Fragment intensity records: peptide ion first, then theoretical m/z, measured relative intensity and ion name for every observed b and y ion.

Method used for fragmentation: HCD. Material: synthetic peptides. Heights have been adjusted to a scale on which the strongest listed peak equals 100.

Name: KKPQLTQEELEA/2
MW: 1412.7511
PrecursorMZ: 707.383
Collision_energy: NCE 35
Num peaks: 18
219.10 35 y2
257.20 89 b2
332.18 18 y3
348.72 5 b6^2
354.25 3 b3
412.75 12 b7^2
477.27 43 b8^2
482.31 24 b4
541.80 100 b9^2
595.39 46 b5
598.34 32 b10^2
662.86 12 b11^2
696.44 27 b6
824.50 22 b7
953.54 35 b8
1082.58 95 b9
1157.57 3 y10
1195.67 29 b10

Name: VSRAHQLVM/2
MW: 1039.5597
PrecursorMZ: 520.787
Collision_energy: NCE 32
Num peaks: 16
150.06 6 y1
187.11 1 b2
249.13 7 y2
276.16 2 b5^2
340.19 100 b6^2
343.21 1 b3
396.73 74 b7^2
414.25 2 b4
446.26 17 b8^2
490.27 1 y4
551.30 21 b5
627.33 1 y5
679.36 20 b6
792.45 15 b7
891.52 2 b8
941.50 1 y8

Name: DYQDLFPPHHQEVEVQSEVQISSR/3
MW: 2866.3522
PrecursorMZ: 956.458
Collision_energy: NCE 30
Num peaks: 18
175.12 3 y1
279.10 6 b2
349.18 4 y3
407.16 6 b3
462.27 4 y4
522.18 27 b4
590.33 5 y5
635.27 8 b5
689.39 7 y6
754.33 7 b12^2
877.94 8 y15^2
905.47 19 y8
946.47 25 y16^2
994.99 8 y17^2
1033.53 16 y9
1043.52 100 y18^2
1117.05 25 y19^2
1261.64 7 y11

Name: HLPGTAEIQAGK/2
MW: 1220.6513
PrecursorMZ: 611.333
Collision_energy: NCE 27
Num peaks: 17
147.11 1 y1
204.13 1 y2
251.15 86 b2
275.17 1 y3
403.23 1 y4
486.26 4 y10^2
516.31 2 y5
542.80 4 y11^2
645.36 1 y6
706.35 1 b7
716.39 1 y7
817.44 1 y8
874.46 1 y9
947.49 1 b9
971.52 100 y10
1018.53 1 b10
1084.60 2 y11

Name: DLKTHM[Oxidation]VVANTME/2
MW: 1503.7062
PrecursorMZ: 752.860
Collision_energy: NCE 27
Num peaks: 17
148.06 81 y1
229.12 51 b2
279.10 59 y2
380.15 22 y3
470.75 11 b8^2
494.19 14 y4
506.27 20 b9^2
563.29 27 b10^2
595.32 15 b5
613.81 100 b11^2
638.80 14 y11^2
679.33 98 b12^2
841.42 22 b7
940.49 54 b8
1011.53 29 b9
1125.57 26 b10
1226.62 13 b11